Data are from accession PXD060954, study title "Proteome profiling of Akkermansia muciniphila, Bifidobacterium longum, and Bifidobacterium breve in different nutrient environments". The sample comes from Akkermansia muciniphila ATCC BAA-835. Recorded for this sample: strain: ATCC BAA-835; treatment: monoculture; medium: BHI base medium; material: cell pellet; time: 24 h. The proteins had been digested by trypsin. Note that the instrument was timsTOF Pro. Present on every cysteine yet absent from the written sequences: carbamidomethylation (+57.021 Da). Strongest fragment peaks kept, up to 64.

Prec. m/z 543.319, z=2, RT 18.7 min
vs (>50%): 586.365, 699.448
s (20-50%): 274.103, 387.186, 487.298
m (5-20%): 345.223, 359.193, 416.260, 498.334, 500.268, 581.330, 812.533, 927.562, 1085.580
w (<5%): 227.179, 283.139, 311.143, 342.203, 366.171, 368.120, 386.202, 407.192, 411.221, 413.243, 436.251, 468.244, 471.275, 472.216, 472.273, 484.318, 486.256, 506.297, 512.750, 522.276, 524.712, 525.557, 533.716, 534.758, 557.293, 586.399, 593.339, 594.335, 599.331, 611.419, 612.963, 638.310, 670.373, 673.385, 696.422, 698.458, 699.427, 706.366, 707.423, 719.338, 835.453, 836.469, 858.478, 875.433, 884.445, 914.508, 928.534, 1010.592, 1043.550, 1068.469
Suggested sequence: SADIIVAAIGR
How sure: 99%
Mods: none
Molecular formula: C47H84N14O15
Monoisotopic mass: 1084.6241 Da
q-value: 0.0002
Protein match: Bifunctional protein FolD (folD, B2UM17)
Protein positions: 202-212
Organism: Akkermansia muciniphila
Neutral mass: 1084.623 Da
Residues the ladder does not order: S1-A2, I9-R11
Identified fragments: b3 (274.103), internal DII (342.203), y3 (345.223), a4 (359.193), b4 (387.186), y4 (416.260), a5 (472.273), y5 (487.298), b5 (500.268), b6-H2O (581.330), y6 (586.365), b7 (670.373), y7 (699.448), y8 (812.533), y9 (927.562)